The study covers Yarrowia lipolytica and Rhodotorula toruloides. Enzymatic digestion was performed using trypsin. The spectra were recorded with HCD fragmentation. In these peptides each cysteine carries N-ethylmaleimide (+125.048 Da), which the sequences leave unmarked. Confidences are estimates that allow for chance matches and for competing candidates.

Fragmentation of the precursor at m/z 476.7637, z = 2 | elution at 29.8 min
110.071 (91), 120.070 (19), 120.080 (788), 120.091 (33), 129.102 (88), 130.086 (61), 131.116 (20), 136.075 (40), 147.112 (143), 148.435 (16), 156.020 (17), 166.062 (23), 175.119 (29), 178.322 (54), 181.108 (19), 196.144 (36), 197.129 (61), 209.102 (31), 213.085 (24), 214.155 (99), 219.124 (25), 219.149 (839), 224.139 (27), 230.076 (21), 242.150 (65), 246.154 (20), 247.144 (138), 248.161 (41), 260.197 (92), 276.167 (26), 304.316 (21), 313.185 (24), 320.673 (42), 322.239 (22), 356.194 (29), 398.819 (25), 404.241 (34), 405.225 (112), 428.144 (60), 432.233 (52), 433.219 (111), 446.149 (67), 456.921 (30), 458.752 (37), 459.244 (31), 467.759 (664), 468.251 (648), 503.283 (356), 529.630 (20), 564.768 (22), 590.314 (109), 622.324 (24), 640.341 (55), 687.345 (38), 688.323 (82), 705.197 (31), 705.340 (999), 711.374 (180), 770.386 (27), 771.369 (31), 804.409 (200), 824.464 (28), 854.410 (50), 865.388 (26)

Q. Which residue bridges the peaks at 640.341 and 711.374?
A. A residue mass of 71.037, that of alanine (A), matches the observed gap of 71.033.

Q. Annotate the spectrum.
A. 147.112: y1 +K | 248.161: y2 +T | 503.283: y5 +PSA | 640.341: y6 +H | 320.673: y6++ | 711.374: y7 +A | 356.194: y7++ | 824.464: y8 +L | 242.150: b2 +QL | 313.185: b3 +A | 129.102: y1-H2O | 130.086: y1-NH3 | 622.324: y6-H2O | 224.139: b2-H2O | 432.233: b4-H2O | 433.219: b4-NH3 | 214.155: a2 | 467.759: precursor-H2O++ | 468.251: precursor-NH3++ | 110.071: imm. H

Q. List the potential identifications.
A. QLAHPSATK
Probability: 0.99
Close rivals: none found